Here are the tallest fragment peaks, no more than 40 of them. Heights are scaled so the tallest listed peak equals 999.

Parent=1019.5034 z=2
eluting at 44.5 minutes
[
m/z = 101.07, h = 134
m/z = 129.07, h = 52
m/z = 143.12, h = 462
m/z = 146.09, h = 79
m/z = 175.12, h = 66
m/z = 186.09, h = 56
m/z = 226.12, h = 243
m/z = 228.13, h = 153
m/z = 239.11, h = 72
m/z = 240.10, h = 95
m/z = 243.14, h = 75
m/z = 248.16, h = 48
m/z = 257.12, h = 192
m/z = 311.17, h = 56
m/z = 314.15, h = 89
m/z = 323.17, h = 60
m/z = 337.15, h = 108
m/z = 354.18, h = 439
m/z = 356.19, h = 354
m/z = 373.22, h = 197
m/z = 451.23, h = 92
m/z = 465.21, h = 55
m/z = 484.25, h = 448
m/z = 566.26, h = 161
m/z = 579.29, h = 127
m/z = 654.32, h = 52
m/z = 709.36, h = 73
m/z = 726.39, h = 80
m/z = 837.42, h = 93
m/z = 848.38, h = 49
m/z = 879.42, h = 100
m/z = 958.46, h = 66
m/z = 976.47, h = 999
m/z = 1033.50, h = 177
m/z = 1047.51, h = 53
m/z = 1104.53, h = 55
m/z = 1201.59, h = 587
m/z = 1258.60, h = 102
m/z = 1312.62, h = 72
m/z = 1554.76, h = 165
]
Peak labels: 976.47 y8, 1201.59 y11, 143.12 a1, 484.25 b4, 354.18 internal QQP, 356.19 b3, 226.12 internal QP, 257.12 internal QQ, 1554.76 y14, 566.26 internal PPQQD, 228.13 b2, 101.07 immonium Q, 579.29 internal PQQPGA, 879.42 y7, 837.42 b7, 451.23 internal PQQP, 314.15 internal GQQ, 709.36 b6, 1312.62 y12-NH3, 958.46 y8-H2O, 323.17 internal PPQ, 186.09 internal GQ, 1104.53 y10, 1047.51 y9, 129.07 internal GA, 654.32 y5, 248.16 y2
Top candidate: (cam)-IGQQPQQPGAPPQQDYTK (75%)
Neutral mass: 2036.992 Da

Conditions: The study covers Escherichia coli and Homo sapiens. Sample details: strain: HEK-293; material: cells; method: Q Exactive, data-dependent HCD, unlabeled. Cleaved with trypsin. Fragmentation type: HCD.